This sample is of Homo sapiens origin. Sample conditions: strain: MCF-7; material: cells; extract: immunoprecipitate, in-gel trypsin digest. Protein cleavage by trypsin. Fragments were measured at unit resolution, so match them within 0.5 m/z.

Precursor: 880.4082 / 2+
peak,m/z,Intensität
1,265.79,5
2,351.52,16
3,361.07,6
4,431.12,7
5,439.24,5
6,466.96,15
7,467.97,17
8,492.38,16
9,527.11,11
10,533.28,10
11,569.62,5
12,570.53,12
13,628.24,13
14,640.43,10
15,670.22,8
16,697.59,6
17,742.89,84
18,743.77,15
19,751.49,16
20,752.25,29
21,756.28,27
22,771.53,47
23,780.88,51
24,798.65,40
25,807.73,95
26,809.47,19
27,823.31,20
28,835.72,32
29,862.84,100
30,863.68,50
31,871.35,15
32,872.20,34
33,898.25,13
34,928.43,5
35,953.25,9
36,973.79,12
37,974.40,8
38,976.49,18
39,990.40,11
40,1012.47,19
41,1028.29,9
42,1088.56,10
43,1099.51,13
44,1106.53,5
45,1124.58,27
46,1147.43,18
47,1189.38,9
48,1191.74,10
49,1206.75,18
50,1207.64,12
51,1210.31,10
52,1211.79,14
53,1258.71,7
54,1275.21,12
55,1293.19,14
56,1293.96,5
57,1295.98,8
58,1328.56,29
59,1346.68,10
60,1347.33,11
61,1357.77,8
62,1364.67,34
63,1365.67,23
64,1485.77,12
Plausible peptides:
1. SNGHASTDQLSEEKEK 98%
Molecular formula: C70H114N22O31; Mass error: -0.1 ppm; Intensity explained: 33%; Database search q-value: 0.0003; Protein: Ras-related protein Rab-27A (RAB27A, P51159)
Fragment annotation: 533.28 (y4), 862.84 (y7), 990.40 (y8), 1206.75 (y10), 1364.67 (y12), 751.49 (y13++), 807.73 (b15++), 1088.56 (y9-NH3), 1346.68 (y12-H2O), 439.24 (a5), 871.35 (parent-H2O++), 863.68 (y7 isotope), 1207.64 (y10 isotope), 1365.67 (y12 isotope)